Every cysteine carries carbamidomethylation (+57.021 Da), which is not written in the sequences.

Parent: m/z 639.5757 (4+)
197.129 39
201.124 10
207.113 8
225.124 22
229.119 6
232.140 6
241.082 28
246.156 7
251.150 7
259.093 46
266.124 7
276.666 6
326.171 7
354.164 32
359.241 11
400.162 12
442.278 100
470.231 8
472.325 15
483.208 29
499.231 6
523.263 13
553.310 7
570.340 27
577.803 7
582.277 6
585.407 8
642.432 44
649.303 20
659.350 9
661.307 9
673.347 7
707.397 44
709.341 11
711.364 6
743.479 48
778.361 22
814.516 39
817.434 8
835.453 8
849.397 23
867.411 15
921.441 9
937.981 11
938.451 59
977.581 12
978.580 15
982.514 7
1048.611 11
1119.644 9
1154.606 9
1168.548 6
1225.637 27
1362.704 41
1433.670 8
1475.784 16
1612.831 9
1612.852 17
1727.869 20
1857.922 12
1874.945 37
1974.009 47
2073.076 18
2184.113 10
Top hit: (-17.03)-QLEEVVFDHLHATAFQHQPLGR, 99%
Chemical formula: C116H171N33O33
Monoisotopic mass: 2554.2717 Da
Precursor error: +0.8 ppm
Matched intensity: 62%
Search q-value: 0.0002
Source protein: mitochondrial processing peptidase (BJF96_g809, A0A2J8CFV5)
Protein positions: 169-190
Species: Verticillium dahliae
Neutral mass: 2554.274 Da
Fragment matches:
197.129 39 a2
201.124 10 internal EV-28
207.113 8 b2-18
225.124 22 b2
229.119 6 internal EV
232.140 6 y2
241.082 28 internal EE-18
246.156 7 none
251.150 7 internal HL
259.093 46 internal EE
266.124 7 internal QH
276.666 6 none
326.171 7 a3
354.164 32 b3
359.241 11 none
400.162 12 internal FDH
442.278 100 y4
470.231 8 none
472.325 15 none
483.208 29 b4
499.231 6 internal VFDH
523.263 13 none
553.310 7 y5-17
570.340 27 y5
577.803 7 y10(2+)
582.277 6 b5
585.407 8 none
642.432 44 none
649.303 20 none
659.350 9 none
661.307 9 none
673.347 7 y12-17(2+)
707.397 44 y6
709.341 11 none
711.364 6 none
743.479 48 none
778.361 22 none
814.516 39 none
817.434 8 none
835.453 8 y7
849.397 23 none
867.411 15 none
921.441 9 none
937.981 11 y16(2+)
938.451 59 none
977.581 12 none
978.580 15 none
982.514 7 y8
1048.611 11 none
1119.644 9 none
1154.606 9 y10
1168.548 6 none
1225.637 27 y11
1362.704 41 y12
1433.670 8 none
1475.784 16 y13
1612.831 9 none
1612.852 17 y14
1727.869 20 y15
1857.922 12 y16-17
1874.945 37 y16
1974.009 47 y17
2073.076 18 y18
2184.113 10 y19-18

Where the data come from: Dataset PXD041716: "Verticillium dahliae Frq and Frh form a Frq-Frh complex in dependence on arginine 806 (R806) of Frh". The sample originates from Verticillium dahliae JR2. Protein cleavage by trypsin. Measured on Q Exactive HF. The software merged each recognised isotope cluster into one peak at charge 1.